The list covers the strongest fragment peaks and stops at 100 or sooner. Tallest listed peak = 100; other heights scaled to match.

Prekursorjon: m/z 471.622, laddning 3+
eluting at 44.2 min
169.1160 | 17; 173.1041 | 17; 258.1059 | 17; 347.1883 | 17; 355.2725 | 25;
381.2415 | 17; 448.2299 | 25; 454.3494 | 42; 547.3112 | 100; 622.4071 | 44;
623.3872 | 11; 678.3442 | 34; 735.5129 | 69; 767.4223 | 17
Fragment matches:
* 347.19 = y_3 +AEK
* 547.31 = y_5 +VT
* 678.34 = y_6 +M
* 355.27 = b_3 +KIL
* 735.51 = b_7
Interpretation: KILVPALMVTAEK (strong)
Mods: none; Theoretical neutral mass: 1411.8473 Da; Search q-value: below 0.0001; Precursor neutral mass: 1411.844 Da; Stretches of unproven order: K1-L3, V4-L7, V9-T10, A11-K13

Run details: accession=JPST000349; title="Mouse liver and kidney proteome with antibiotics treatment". The material is from Mus musculus. Experimental condition: material: liver. Digestion of the proteins employed trypsin. Data acquired on TripleTOF 5600.